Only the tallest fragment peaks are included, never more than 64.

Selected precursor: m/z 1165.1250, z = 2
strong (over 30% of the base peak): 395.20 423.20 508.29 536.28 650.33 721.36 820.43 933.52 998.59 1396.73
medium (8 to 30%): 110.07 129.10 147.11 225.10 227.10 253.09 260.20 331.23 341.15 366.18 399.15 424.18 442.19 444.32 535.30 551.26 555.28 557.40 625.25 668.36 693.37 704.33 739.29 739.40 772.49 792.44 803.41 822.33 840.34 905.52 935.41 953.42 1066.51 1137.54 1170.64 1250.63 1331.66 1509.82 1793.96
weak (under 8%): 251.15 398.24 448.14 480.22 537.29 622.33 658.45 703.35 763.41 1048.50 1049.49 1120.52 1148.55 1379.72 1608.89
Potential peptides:
  AVDHINAVIPEGDPENTLLALK (confidence 0.99)
Formula: C103H169N27O34; Error: +1.3 ppm; Species: Homo sapiens; Neutral mass: 2328.235 Da; Order not fixed by the main ion series: A1-H4, P10-E11, G12-D13, P14-E15
Annotated peaks: 820.43 b8, 423.20 b4, 721.36 b7, 1396.73 y13, 933.52 b9, 998.59 y9, 536.28 b5, 395.20 a4, 650.33 b6, 508.29 a5, 399.15 PEGD internal, 1509.82 y14, 444.32 y4, 110.07 imm. H, 792.44 a8, 1331.66 b13, 693.37 a7, 260.20 y2, 331.23 y3, 341.15 PEN internal, 147.11 y1, 366.18 DHI internal, 772.49 y7, 253.09 DH internal, 555.28 PENTL internal, 442.19 PENT internal, 668.36 PENTLL internal, 225.10 DH-CO internal, 803.41 b8-NH3, 129.10 y1-H2O, 1170.64 y11, 227.10 PE internal, 704.33 b7-NH3, 1793.96 y17, 557.40 y5, 905.52 a9, 625.25 PEGDPE internal, 251.15 HI internal, 658.45 y6, 480.22 DHIN internal, 1379.72 y13-NH3, 398.24 INAV internal, 703.35 b7-H2O, 1608.89 y15, 622.33 a6

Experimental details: Organism: Homo sapiens. Recorded for this sample: clinical group: histologically normal; time: fetal; material: placenta; extract: basic reversed-phase peptide fractionation; method: basic reversed-phase fractionation, LTQ Orbitrap Elite; fraction: 20. Which fragmentation method? HCD.